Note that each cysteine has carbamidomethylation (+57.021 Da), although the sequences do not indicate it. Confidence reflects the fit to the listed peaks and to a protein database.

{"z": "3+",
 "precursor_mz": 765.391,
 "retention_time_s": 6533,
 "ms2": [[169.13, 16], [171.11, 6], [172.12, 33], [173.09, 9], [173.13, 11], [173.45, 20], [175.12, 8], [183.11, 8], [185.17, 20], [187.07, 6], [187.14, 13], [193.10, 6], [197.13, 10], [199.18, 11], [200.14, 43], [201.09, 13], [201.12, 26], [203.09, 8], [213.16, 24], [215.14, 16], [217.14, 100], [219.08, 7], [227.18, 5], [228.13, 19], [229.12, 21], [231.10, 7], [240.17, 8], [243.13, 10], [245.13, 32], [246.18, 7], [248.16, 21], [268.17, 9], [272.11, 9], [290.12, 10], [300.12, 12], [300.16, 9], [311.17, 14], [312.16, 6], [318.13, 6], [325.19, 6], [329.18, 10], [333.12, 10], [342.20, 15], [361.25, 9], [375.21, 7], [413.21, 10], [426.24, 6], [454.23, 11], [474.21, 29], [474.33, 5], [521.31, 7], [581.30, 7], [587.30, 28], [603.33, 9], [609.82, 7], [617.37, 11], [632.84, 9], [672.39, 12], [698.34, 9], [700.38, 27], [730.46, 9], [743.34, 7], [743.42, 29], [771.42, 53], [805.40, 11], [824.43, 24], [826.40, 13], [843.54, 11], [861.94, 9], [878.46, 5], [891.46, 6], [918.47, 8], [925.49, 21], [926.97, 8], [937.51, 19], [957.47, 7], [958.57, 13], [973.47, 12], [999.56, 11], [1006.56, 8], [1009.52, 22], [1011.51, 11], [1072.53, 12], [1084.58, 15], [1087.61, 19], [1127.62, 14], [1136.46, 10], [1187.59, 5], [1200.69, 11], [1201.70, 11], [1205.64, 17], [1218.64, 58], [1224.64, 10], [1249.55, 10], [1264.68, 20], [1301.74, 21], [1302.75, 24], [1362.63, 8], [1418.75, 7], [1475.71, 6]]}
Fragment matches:
y10 1264.68
y9 1127.62
b2 201.09
y8 999.56
y10²⁺ 632.84
a2 173.09
y1 175.12
Hits:
#1 EALENGVSMVHQELNQVLQR (confidence 0.90)
Mods: none
Elemental formula: C96H160N30O33S
Share of listed intensity explained: 6%
Bonds covered: 5 of 19
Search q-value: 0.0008
Source protein: Galactose/methyl galactoside import ATP-binding protein MglA (mglA, Q8REE1)
Protein positions: 78-97
Species: Fusobacterium nucleatum
Precursor neutral mass: 2293.151 Da
Probable second peptide in the scan: MIMASITESIPDKDLEQFVK/3 at m/z 765.73, with b2 245.13, y2 246.18, y4 521.31, y7 878.46, y8 1006.56, y10 1218.64, y12 1418.75

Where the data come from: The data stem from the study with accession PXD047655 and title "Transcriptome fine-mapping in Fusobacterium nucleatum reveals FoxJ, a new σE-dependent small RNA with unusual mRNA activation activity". The sample was obtained from Fusobacterium nucleatum subsp. nucleatum ATCC 23726. The peptides come from proteins digested with trypsin. Note that the data were acquired on Orbitrap Fusion with HCD fragmentation.